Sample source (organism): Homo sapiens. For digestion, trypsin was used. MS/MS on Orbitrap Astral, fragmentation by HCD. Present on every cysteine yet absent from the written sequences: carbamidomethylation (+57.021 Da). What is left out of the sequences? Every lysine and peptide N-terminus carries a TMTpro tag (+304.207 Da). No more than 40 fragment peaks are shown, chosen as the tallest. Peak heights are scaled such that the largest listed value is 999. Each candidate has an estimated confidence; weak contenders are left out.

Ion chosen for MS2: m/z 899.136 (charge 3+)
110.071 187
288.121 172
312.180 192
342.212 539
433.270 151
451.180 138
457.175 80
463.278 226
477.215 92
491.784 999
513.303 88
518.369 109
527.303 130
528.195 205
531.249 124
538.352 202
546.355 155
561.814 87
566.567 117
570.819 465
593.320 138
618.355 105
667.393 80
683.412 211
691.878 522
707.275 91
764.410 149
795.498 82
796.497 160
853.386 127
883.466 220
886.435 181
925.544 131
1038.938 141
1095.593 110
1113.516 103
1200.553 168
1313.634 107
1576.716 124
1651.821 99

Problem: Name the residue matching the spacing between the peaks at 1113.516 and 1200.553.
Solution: Delta = 87.037; match: serine (S) (residue mass 87.032).

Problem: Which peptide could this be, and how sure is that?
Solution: {"QLHLEGASLELSDDDTESK": 0.99}

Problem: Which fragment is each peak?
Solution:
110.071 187 immonium H
288.121 172 ?
312.180 192 ?
342.212 539 b3++
433.270 151 b1
451.180 138 ?
457.175 80 ?
463.278 226 b5++
477.215 92 ?
491.784 999 b6++
513.303 88 ?
518.369 109 ?
527.303 130 b7++
528.195 205 ?
531.249 124 ?
538.352 202 y2
546.355 155 b2
561.814 87 b8-H2O++
566.567 117 ?
570.819 465 b8++
593.320 138 ?
618.355 105 b9-H2O++
667.393 80 y3
683.412 211 b3
691.878 522 b10++
707.275 91 ?
764.410 149 ?
795.498 82 ?
796.497 160 b4
853.386 127 ?
883.466 220 y5
886.435 181 ?
925.544 131 b5
1038.938 141 ?
1095.593 110 ?
1113.516 103 y7
1200.553 168 y8
1313.634 107 y9
1576.716 124 ?
1651.821 99 ?

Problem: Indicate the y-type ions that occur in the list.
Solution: y2, y3, y5, y7, y8 and y9.

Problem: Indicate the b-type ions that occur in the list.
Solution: b1, b2, b3, b4, b5, b6, b7, b8 and b10.

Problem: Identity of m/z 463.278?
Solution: m/z 463.278 is assigned as b5++, that is, the first 5 residues (QLHLE), charge 2+.

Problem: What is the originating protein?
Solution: Myosin-10 (MYH10, P35580), residues 1945 to 1963.